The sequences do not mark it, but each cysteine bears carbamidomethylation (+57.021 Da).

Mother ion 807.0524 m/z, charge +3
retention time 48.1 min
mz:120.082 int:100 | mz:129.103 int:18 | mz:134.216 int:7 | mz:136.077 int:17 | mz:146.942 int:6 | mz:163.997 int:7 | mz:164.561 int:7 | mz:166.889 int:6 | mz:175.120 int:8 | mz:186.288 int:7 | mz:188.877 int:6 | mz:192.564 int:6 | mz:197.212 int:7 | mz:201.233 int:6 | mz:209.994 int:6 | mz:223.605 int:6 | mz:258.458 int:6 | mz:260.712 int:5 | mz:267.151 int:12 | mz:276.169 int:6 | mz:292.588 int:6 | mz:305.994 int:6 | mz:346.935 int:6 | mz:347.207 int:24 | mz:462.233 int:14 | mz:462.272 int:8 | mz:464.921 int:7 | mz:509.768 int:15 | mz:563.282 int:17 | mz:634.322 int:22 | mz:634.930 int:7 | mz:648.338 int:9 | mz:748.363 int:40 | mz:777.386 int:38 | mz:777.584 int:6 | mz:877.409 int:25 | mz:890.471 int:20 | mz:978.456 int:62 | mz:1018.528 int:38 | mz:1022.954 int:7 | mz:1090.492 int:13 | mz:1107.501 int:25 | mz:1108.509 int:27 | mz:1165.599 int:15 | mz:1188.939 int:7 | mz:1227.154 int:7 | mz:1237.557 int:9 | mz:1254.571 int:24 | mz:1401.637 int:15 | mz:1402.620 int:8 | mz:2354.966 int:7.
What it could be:
- LGYKADEIQFFETENATDATR - near certain, 99%
Modifications: none; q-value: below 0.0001; From protein: THO complex subunit 1 (LOC113497534, A0A7E5VXS5); Taxon: Trichoplusia ni; Neutral mass: 2418.135 Da
Marked peaks:
120.082: immonium F
136.077: immonium Y
175.120: y1
276.169: y2
347.207: y3
462.233: y4
462.272: b4
509.768: b9(2+)
563.282: y5
634.322: y6
648.338: b6
748.363: y7
777.386: b7
877.409: y8
890.471: b8
978.456: y9
1018.528: b9
1107.501: y10
1108.509: y10 M+1
1165.599: b10
1254.571: y11
1401.637: y12

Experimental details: Organism(s): Trichoplusia ni. Sample details: strain: High Five cells; material: purified recombinant human UBR4/KCMF1/CALM1 complex with copurified insect proteins; extract: HisTrap affinity and size-exclusion purification. Digestion: trypsin. The measurements used Orbitrap Exploris 480 as the mass spectrometer and HCD for fragmentation.